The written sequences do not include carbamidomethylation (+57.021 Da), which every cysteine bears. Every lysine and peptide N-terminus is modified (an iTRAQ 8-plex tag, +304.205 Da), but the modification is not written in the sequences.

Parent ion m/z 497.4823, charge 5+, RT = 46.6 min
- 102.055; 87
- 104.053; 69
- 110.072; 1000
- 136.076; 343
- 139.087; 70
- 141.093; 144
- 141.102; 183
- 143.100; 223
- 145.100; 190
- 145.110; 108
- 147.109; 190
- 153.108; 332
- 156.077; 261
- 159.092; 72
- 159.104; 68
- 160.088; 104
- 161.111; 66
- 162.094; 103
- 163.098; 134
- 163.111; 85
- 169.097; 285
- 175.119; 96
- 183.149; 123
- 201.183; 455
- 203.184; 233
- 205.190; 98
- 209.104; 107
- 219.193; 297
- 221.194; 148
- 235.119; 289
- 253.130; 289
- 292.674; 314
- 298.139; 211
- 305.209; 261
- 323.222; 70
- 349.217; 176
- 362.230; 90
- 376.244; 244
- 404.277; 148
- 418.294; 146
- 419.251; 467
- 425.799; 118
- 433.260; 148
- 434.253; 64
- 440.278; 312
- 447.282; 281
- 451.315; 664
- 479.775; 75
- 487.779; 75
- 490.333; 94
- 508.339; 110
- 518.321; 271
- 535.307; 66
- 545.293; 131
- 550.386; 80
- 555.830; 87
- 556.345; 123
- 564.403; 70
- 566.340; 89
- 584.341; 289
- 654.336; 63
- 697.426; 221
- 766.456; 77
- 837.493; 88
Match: AAHLPAEFTPAVHASLDK
Probability: 99%
Modifications: only the fixed ones | Precursor mass error: -1.7 ppm | Backbone bonds with an ion: 10 of 17 | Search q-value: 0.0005 | Organism: Homo sapiens | Precursor neutral mass: 2482.375 Da | Termini: one end was not made by the enzyme
Explained peaks: y1 (451.32), y2 (566.34), y4 (766.46), y5 (837.49), y5++ (419.25), y6++ (487.78), b1 (376.24), b2 (447.28), b3 (584.34), b3++ (292.67), b4 (697.43), b4++ (349.22), b6++ (433.26), a3 (556.35), PAE internal (298.14), immonium E (102.06), immonium H (110.07), whole tag (305.21)

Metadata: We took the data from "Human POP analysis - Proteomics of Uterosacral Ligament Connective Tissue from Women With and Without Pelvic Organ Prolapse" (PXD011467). Species sampled: Homo sapiens. The sample: material: uterosacral ligament connective tissue. Protease: trypsin. Instrument = Q Exactive.